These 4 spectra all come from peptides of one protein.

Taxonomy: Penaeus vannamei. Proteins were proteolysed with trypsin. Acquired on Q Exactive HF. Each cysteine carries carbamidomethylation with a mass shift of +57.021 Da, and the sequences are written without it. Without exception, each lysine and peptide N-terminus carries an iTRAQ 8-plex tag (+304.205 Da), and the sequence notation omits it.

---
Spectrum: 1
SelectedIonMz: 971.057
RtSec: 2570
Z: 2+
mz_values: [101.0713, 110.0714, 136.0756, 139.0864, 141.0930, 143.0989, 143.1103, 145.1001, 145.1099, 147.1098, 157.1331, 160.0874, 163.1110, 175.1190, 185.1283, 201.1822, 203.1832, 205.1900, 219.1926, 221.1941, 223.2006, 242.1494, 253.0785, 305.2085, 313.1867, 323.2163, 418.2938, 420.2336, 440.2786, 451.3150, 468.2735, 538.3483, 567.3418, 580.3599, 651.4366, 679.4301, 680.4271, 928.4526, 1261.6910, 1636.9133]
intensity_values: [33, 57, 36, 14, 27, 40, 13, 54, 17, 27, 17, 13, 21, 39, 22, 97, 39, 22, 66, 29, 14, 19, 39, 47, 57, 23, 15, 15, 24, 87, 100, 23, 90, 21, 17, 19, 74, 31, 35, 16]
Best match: YVLPENIEVEK, 99%
Fragment assignments: 136.0756: Y immonium, 440.2786: a1, 451.3150: y1, 468.2735: b1, 567.3418: b2, 580.3599: y2, 679.4301: y3, 680.4271: b3, 1261.6910: y8

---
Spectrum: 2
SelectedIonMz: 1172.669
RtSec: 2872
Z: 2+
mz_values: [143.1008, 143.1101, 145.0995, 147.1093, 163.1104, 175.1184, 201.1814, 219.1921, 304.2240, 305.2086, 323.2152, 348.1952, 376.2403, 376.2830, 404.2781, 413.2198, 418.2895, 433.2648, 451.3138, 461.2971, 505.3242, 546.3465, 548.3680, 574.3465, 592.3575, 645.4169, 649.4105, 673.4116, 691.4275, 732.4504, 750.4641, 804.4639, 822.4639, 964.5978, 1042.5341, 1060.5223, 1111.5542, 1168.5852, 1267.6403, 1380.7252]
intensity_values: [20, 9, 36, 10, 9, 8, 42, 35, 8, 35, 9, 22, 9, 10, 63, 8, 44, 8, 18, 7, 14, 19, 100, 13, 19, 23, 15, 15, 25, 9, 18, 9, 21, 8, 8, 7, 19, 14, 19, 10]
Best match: VTSVMSSDGVLTITTPK, 99%
Fragment assignments: 305.2086: tag ion, 376.2830: a1, 404.2781: b1, 451.3138: y1, 505.3242: b2, 548.3680: y2, 574.3465: b3-H2O, 592.3575: b3, 649.4105: y3, 673.4116: b4-H2O, 691.4275: b4, 732.4504: y4-H2O, 750.4641: y4, 804.4639: b5-H2O, 822.4639: b5, 964.5978: y6, 1111.5542: b8, 1168.5852: b9, 1267.6403: b10, 1380.7252: b11

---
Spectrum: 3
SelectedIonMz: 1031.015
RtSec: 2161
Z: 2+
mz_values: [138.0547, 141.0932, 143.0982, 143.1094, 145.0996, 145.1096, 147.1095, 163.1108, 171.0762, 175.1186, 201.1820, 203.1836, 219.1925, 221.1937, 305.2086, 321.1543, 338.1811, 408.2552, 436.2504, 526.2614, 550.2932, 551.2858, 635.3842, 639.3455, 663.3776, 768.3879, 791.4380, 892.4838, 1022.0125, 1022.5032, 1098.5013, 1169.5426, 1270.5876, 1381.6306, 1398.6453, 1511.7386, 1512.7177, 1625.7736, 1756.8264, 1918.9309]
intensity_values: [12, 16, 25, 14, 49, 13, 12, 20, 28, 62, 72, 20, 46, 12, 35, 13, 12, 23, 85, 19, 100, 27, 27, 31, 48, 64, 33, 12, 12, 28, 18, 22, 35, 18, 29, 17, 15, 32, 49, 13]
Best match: MNIQTANTDEISTYR, 99%
Fragment assignments: 175.1186: y1, 321.1543: y2-NH3, 338.1811: y2, 408.2552: a1, 436.2504: b1, 526.2614: y4, 550.2932: b2, 635.3842: a3, 639.3455: y5, 663.3776: b3, 768.3879: y6, 791.4380: b4, 892.4838: b5, 1022.0125: precursor-H2O^2+, 1022.5032: precursor-NH3^2+, 1098.5013: y9, 1169.5426: y10, 1270.5876: y11, 1381.6306: y12-NH3, 1398.6453: y12, 1511.7386: y13, 1625.7736: y14

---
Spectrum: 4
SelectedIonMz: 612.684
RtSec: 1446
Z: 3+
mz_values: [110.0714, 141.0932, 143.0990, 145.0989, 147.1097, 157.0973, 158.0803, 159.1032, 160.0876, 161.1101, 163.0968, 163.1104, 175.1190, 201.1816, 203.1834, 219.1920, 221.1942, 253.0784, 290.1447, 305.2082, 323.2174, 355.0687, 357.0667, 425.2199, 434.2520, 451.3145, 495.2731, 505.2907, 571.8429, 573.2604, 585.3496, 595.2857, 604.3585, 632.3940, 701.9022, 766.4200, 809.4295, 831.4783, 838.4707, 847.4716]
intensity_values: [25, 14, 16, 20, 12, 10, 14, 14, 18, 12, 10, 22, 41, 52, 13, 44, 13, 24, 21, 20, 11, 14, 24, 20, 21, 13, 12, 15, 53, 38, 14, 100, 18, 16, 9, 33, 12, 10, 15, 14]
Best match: EAVVQKPGEDR, 99%
Fragment assignments: 175.1190: y1, 290.1447: y2, 434.2520: b1, 505.2907: b2, 573.2604: y5, 604.3585: b3, 632.3940: b6^2+, 701.9022: y10^2+, 831.4783: b5

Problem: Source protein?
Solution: SHSP domain-containing protein (C7M84_019848, A0A3R7NMZ6).